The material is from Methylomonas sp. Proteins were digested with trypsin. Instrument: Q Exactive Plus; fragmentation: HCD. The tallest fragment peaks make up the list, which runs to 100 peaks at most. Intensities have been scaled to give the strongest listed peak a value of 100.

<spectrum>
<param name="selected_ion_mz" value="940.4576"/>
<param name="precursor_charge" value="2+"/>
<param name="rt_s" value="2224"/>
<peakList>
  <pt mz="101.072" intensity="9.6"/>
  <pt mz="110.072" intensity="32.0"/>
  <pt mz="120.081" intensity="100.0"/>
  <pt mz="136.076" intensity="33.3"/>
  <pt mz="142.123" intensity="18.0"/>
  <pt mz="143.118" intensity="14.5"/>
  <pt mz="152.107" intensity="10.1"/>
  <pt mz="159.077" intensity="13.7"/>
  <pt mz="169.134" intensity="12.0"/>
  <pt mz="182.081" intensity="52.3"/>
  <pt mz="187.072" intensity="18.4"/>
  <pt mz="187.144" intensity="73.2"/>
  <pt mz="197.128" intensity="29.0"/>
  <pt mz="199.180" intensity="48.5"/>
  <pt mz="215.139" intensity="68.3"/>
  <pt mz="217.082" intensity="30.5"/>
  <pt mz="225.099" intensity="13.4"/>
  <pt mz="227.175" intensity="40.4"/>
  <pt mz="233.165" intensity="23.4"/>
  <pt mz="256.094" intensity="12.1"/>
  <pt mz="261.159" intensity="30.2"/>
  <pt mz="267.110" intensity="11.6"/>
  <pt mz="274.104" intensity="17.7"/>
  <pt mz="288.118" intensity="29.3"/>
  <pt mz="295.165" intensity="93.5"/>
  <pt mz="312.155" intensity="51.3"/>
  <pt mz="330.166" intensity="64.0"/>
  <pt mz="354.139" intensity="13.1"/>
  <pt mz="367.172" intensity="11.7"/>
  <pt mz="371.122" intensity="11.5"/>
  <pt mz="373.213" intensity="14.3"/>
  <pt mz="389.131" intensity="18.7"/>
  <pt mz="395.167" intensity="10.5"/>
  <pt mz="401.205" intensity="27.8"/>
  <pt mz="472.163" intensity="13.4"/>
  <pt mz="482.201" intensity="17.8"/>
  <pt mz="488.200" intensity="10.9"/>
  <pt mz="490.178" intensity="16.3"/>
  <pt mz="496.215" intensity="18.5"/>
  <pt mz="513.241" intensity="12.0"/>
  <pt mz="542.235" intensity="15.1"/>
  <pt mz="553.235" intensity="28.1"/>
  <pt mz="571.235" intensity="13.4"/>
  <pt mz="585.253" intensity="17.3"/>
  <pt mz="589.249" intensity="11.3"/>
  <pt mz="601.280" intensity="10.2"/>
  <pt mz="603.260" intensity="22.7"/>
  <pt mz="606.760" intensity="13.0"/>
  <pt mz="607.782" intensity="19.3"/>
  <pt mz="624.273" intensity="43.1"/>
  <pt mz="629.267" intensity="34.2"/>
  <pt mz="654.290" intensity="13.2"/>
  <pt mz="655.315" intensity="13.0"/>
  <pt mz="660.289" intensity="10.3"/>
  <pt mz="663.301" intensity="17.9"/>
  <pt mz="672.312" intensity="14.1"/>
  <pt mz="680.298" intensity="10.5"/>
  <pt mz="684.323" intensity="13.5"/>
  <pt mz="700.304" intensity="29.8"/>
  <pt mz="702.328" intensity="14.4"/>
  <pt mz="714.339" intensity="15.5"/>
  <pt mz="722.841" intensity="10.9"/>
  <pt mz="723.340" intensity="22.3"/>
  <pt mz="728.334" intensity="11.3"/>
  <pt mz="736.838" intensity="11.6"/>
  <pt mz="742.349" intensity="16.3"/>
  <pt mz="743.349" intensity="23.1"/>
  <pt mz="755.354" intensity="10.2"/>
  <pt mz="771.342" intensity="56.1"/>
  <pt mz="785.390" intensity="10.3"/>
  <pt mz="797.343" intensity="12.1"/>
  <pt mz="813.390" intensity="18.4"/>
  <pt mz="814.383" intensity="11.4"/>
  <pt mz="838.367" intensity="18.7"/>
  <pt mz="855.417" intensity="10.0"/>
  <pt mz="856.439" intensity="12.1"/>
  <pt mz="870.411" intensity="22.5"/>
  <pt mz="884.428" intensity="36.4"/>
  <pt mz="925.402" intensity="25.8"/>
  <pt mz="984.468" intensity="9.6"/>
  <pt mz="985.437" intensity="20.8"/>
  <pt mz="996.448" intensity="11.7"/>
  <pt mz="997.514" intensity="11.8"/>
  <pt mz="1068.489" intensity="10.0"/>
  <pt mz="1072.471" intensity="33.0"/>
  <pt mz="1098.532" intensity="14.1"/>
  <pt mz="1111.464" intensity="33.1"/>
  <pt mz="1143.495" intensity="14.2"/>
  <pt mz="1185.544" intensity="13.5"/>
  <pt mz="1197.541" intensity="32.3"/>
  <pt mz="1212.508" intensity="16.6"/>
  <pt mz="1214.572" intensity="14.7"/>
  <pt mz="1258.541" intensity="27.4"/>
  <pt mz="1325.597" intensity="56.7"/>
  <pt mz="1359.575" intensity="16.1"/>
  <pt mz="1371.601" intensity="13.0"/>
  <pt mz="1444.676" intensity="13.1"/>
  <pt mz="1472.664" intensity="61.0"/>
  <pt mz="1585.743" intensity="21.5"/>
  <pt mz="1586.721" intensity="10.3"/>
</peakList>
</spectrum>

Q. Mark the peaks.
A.
182.081 → y(1)
295.165 → y(2)
215.139 → b(2)
330.166 → b(3)
401.205 → b(4)
603.260 → b(6)
702.328 → b(7)
1068.489 → b(11)
1197.541 → b(12)
1325.597 → b(13)
663.301 → b(13)++
1472.664 → b(14)
736.838 → b(14)++
1585.743 → b(15)
197.128 → b(2)-H2O
312.155 → b(3)-H2O
585.253 → b(6)-H2O
684.323 → b(7)-H2O
755.354 → b(8)-H2O
654.290 → b(13)-H2O++
187.144 → a(2)
1444.676 → a(14)
159.077 → int. AS
187.072 → int. DA
199.180 → int. IL-CO
217.082 → int. TD
225.099 → int. SH
227.175 → int. IL
233.165 → int. FI-CO
256.094 → int. DAS-H2O
261.159 → int. FI
267.110 → int. HE
274.104 → int. DAS
288.118 → int. TDA
354.139 → int. SHE
367.172 → int. AASH
389.131 → int. DASD
395.167 → int. HEQ
482.201 → int. SHEQ
542.235 → int. HEQF
101.072 → Imm-Q
110.072 → Imm-H
120.081 → Imm-F
136.076 → Imm-Y

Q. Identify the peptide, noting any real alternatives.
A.
  LTDASDVAASHEQFILY [almost certain, 99%]

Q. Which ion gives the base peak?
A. Ion: Imm-F. m/z: 120.081. Corresponds to the immonium ion of phenylalanine.